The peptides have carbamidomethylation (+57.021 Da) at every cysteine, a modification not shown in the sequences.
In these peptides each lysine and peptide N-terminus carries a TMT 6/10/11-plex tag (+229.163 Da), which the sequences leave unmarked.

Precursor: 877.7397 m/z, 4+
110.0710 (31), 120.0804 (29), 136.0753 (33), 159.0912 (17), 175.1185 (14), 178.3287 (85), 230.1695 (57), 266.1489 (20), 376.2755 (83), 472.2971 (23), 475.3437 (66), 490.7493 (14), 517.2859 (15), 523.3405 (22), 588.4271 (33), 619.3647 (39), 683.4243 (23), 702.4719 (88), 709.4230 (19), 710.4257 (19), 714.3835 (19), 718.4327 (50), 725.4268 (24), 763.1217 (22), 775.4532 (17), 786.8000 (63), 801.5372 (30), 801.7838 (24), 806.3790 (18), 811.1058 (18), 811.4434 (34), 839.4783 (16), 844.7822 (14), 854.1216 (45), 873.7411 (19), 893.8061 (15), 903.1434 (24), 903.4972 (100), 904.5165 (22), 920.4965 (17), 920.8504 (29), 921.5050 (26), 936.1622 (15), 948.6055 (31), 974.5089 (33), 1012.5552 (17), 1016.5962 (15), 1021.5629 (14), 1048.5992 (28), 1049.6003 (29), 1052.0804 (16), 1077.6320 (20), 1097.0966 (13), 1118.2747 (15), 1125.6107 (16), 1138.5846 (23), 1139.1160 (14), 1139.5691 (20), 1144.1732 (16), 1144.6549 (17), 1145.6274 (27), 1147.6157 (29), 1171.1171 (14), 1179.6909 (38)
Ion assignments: [(376.28, "y1 +K"), (475.34, "y2 +V"), (588.43, "y3 +L"), (702.47, "y4 +N"), (801.54, "y5 +V"), (948.61, "y6 +F"), (1052.08, "y14++"), (1125.61, "y15++ +F"), (472.30, "b2 +IE"), (619.36, "b3 +F"), (718.43, "b4 +V"), (775.45, "b5 +G"), (1016.60, "b7 +QI"), (1145.63, "b8 +E"), (1097.10, "b15++"), (1147.62, "b16++ +T"), (811.11, "b17+++ +H"), (854.12, "b18+++ +E"), (903.14, "b19+++ +F"), (936.16, "b20+++ +V"), (1139.12, "b16-NH3++"), (110.07, "Imm-H"), (120.08, "Imm-F"), (230.17, "cleaved tag"), (811.44, "b17+++ isotope")]
Putative peptide: IEFVGQIELFNDKSNTHEFVNLVK
Confidence: secure, 99%
PTMs: only the fixed ones
Mass error: -2.4 ppm
Precursor neutral mass: 3506.930 Da

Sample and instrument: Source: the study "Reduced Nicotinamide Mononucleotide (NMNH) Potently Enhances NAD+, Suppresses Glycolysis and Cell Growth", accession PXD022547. Taxon: Homo sapiens. Sample details: material: cultured cells. Protein digestion was performed with trypsin. Instrument: Orbitrap Fusion Lumos (fragmentation by HCD).